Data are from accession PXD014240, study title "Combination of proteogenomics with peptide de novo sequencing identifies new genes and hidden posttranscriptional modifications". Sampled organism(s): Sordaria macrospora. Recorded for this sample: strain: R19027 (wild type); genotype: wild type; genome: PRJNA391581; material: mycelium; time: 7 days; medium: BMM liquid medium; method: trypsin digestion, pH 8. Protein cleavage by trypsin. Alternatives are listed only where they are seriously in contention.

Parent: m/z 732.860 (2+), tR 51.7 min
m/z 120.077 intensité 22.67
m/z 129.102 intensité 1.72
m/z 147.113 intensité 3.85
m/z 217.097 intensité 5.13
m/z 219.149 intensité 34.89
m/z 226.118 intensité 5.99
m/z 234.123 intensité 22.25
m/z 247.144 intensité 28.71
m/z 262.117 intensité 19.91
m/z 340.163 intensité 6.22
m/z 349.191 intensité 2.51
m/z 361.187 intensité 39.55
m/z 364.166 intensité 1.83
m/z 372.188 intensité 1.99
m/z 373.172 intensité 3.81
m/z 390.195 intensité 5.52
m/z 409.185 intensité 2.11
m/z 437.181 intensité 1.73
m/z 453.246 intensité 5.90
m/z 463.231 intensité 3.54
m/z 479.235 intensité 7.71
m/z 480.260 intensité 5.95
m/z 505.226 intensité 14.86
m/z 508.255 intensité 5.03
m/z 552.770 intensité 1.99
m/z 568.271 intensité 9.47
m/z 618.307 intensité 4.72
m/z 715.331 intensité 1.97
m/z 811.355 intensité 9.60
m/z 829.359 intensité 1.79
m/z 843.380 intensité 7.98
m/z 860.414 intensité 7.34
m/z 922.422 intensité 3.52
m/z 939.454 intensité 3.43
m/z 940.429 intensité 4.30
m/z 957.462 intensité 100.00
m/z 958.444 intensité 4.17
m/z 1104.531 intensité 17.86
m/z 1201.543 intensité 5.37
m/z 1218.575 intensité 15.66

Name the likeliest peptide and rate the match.
VFNFPQNIDQDK (very strong, 99%)

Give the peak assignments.
129.102 y(1)-H2O+, 147.113 y(1)+, 219.149 a(2)+, 226.118 int PQ, 234.123 int FN-CO, 247.144 b(2)+, 262.117 int FN, 340.163 int PQN, 361.187 b(3)+, 372.188 y(3)-H2O+, 373.172 y(3)-NH3+, 390.195 y(3)+, 409.185 int FNF, 453.246 int PQNI, 479.235 y(8)++, 480.260 a(4)+, 505.226 y(4)+, 508.255 b(4)+, 552.770 y(9)++, 568.271 int PQNID, 618.307 y(5)+, 715.331 y(6)-NH3+, 843.380 y(7)-NH3+, 860.414 y(7)+, 939.454 y(8)-H2O+, 940.429 y(8)-NH3+, 957.462 y(8)+, 1104.531 y(9)+, 1201.543 y(10)-NH3+, 1218.575 y(10)+

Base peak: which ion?
Identity of m/z 957.462: y(8)+ - the last 8 residues (PQNIDQDK), charge 1+.

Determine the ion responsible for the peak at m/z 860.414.
The peak at m/z 860.414 comes from y(7)+, that is, the last 7 residues (QNIDQDK), charge 1+.

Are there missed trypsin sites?
There are none.

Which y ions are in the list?
y1, y3, y4, y5, y7, y8, y9 and y10.